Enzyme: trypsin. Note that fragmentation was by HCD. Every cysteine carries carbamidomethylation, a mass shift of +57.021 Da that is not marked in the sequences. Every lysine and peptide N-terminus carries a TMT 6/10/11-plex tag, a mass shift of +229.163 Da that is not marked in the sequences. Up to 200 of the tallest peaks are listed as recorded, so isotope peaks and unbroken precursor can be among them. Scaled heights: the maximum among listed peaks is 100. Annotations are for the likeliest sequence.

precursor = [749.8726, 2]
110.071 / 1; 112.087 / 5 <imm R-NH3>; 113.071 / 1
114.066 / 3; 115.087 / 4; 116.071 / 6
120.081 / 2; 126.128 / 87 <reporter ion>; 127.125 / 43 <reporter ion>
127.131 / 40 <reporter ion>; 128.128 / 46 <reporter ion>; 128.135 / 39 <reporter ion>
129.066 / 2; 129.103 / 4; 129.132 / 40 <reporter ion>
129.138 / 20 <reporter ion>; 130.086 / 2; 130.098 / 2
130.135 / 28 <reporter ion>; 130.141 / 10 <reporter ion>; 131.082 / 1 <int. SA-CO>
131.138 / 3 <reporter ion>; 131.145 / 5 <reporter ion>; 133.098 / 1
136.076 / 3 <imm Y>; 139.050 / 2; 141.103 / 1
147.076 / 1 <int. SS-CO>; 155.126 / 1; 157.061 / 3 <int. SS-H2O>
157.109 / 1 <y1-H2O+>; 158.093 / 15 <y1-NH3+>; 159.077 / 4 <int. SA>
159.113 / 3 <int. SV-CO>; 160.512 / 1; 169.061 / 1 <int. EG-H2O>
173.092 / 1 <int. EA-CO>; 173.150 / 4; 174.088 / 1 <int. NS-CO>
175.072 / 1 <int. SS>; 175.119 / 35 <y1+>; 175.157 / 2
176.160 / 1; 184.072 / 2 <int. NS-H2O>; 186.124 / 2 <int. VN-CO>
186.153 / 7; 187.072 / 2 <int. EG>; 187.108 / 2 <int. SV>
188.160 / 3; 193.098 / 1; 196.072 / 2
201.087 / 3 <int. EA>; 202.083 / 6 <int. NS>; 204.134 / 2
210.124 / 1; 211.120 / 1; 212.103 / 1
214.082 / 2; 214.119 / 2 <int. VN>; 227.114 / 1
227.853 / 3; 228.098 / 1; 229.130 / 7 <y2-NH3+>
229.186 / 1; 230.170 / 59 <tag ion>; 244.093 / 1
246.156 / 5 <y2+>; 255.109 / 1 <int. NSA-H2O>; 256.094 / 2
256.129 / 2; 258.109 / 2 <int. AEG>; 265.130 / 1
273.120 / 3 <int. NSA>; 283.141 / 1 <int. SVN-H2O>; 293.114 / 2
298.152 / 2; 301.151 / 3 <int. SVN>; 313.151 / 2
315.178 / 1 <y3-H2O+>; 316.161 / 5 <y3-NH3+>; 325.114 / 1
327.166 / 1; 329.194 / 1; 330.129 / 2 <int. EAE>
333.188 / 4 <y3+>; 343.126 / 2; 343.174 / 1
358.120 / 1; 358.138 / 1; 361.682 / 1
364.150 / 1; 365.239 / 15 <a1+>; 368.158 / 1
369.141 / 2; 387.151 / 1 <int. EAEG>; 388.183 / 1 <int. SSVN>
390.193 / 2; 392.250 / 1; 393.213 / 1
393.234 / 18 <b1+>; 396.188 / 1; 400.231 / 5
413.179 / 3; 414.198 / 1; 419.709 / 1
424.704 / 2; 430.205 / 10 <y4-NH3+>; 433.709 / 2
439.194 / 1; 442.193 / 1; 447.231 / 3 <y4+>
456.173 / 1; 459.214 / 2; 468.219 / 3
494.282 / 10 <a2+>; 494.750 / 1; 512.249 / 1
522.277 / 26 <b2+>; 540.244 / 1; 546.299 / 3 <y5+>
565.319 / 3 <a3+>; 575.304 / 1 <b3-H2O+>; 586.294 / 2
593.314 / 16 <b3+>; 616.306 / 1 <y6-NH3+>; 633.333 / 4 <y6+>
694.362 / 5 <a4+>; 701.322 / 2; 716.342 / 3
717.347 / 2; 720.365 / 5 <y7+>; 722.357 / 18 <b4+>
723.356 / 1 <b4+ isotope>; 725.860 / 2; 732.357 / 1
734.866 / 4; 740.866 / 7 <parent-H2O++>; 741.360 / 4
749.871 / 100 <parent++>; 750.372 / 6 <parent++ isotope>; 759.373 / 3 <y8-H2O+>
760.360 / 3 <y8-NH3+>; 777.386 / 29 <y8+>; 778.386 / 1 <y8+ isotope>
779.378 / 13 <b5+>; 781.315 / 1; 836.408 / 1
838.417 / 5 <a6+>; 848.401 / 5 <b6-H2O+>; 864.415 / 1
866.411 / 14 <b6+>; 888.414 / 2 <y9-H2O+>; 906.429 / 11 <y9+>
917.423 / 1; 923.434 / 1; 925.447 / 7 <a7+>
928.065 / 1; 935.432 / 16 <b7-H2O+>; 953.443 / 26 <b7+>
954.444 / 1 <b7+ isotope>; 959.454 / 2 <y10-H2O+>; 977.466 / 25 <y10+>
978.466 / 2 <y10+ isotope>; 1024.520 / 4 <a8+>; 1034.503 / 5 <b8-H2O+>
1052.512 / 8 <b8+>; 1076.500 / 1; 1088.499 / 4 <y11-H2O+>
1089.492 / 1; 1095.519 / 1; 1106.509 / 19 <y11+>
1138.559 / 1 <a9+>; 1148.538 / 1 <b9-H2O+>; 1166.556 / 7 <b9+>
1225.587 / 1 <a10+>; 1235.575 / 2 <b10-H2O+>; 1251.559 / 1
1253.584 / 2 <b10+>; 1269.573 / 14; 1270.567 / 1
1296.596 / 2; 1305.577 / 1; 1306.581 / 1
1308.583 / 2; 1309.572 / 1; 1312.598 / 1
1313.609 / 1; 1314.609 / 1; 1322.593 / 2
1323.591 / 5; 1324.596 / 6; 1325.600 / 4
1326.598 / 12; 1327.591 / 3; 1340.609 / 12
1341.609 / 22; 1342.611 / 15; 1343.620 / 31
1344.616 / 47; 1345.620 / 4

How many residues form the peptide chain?
Its length is 12 residues.

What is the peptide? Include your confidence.
YEAEGSSVNSAR
Match confidence: very high